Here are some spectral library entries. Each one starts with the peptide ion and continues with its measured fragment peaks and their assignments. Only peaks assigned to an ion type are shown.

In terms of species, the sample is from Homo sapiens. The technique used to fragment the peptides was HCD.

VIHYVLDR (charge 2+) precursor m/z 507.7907
110.072 342 imm H
136.076 35 imm Y
158.093 16 y1-NH3
175.119 210 y1
185.165 204 a2
213.160 32 b2
251.150 58 int. IH
273.137 96 int. HY-CO
290.147 10 y2
301.130 128 int. HY
332.210 50 b3-H2O
350.219 226 b3
386.205 27 y3-NH3
401.714 999 y6²⁺
403.232 74 y3
458.257 103 y7²⁺
485.284 20 a4
502.299 304 y4
513.283 36 b4
665.362 719 y5
802.422 394 y6
915.508 20 y7
P(correct): 99%

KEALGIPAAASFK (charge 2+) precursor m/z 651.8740
101.108 127 a1
120.081 304 imm F
129.102 999 y1-H2O
130.086 187 y1-NH3
143.118 137 int. LG-CO
147.113 276 y1
171.112 51 int. LG
201.087 52 int. EA
240.134 375 b2-H2O
242.149 40 int. ALG
258.145 165 b2
294.181 122 y2
311.172 152 b3-H2O
329.182 123 b3
381.213 131 y3
398.202 43 int. PAAAS
414.270 98 a4
442.266 101 b4
452.253 56 y4
499.286 59 b5
523.289 50 y5
584.372 96 a6
612.370 230 b6
643.364 133 precursor-NH3²⁺
673.370 44 y7-H2O
691.377 951 y7
804.456 112 y8
861.482 468 y9
974.561 138 y10
1009.565 42 b11
1045.603 319 y11
1156.631 55 b12
1174.656 221 y12
P(correct): 99%

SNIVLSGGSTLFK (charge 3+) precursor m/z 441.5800
115.051 37 int. GG
117.066 48 int. SG-CO
120.081 233 imm F
129.103 135 y1-H2O
130.086 65 y1-NH3
145.061 85 int. SG
147.113 281 y1
173.129 59 int. LS-CO
185.056 70 b2-NH3
185.165 262 int. IV-CO
201.124 54 int. LS
202.082 800 b2
213.161 128 int. IV
294.182 360 y2
315.167 999 b3
346.194 101 y7-H2O²⁺
397.213 109 b4-NH3
398.714 122 y8²⁺
407.267 99 y3
414.235 789 b4
508.313 264 y4
595.345 283 y5
652.368 472 y6
709.390 993 y7
778.409 268 y8-H2O
796.421 697 y8
891.495 117 y9-H2O
P(correct): 90%

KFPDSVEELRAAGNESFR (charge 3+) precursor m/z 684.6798
120.082 59 imm F
175.120 46 y1
185.092 20 int. PD-CO
213.088 43 int. PD
258.161 60 b2-H2O
259.144 25 b2-NH3
276.172 157 b2
300.121 17 int. PDS
409.222 54 y3
560.799 139 y10²⁺
592.959 86 y16³⁺
593.292 106 y16³⁺ M+1
625.326 43 y11²⁺
641.978 23 y17³⁺
679.010 25 precursor-NH3³⁺
679.344 42 precursor-NH3³⁺ M+1
689.840 49 y12²⁺
709.330 19 y6
782.896 231 y14²⁺
831.901 17 y15-NH3²⁺
840.412 91 y15²⁺
851.396 15 y8
880.420 46 y16-NH3²⁺
888.934 999 y16²⁺
939.468 21 b17²⁺
962.463 110 y17²⁺
P(correct): 99%

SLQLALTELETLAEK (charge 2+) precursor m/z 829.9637
129.102 44 y1-H2O
147.113 106 y1
173.129 442 a2
201.124 369 b2
214.155 150 int. LQ-CO
242.150 294 int. LQ
258.145 63 y2-H2O
276.156 90 y2
311.170 67 b3-H2O
313.187 135 int. QLA
329.182 814 b3
344.182 77 int. LTE
347.192 246 y3
414.269 50 a4
424.256 118 b4-H2O
442.267 318 b4
460.278 149 y4
473.223 55 int. TELE
485.307 82 a5
495.293 190 b5-H2O
513.303 312 b5
561.325 271 y5
608.377 44 b6-H2O
626.387 78 b6
690.367 214 y6
720.900 233 y13-H2O²⁺
803.450 320 y7
914.486 47 y8-H2O
932.495 373 y8
1015.529 55 y9-H2O
1033.542 999 y9
1128.616 65 y10-H2O
1146.626 930 y10
1199.657 97 b11
1217.664 936 y11
1330.749 469 y12
1458.804 65 y13
P(correct): 99%